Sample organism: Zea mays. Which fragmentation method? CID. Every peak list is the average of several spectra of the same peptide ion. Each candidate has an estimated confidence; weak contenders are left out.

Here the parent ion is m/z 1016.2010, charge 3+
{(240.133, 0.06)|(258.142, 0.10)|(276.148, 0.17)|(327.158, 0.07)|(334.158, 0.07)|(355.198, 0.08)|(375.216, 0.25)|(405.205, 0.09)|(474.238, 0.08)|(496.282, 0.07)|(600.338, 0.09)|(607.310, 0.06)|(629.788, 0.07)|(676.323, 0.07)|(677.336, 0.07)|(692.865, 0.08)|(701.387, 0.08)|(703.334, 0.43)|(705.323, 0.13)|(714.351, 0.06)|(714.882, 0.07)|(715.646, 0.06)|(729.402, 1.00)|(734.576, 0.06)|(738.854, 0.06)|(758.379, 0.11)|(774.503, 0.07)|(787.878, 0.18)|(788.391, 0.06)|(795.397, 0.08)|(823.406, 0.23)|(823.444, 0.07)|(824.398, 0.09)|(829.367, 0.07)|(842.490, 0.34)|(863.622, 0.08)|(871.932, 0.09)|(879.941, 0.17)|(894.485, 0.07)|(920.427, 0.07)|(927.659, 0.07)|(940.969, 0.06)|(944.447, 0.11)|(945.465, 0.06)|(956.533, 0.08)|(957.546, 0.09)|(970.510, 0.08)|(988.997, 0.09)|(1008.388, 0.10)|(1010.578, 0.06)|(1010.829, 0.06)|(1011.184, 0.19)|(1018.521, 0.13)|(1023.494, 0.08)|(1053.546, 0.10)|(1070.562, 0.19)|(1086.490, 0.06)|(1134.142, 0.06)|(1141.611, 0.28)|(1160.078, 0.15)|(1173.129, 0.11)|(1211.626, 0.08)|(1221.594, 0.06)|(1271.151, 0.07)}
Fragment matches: 276.148 -> y2 +EK | 375.216 -> y3 +V | 729.402 -> y7 | 842.490 -> y8 +L | 956.533 -> y9 +N | 1070.562 -> y10 +N | 1141.611 -> y11 +A | 701.387 -> y13²⁺ +LF | 405.205 -> b4 | 703.334 -> b7 +SPN | 970.510 -> b10 +PGL | 1211.626 -> b12 +QI | 258.142 -> y2-H2O | 1053.546 -> y10-NH3 | 692.865 -> y13-NH3²⁺ | 474.238 -> b5-H2O | 355.198 -> internal PSAV | 607.310 -> internal PNPGLQ | 957.546 -> y9 M+1
Proposed sequence: VAFSSPNPGLQITDFALFANNLPSAVVEK (prob. 0.90)
Formula: C140H216N34O42
Theoretical neutral mass: 3045.5811 Da
Cleavages seen: 12 of 28
Order taken from the database: V1-S4, S5-N7, P8-L10, Q11-I12, T13-A16, L17-F18, P23-V26, E28-K29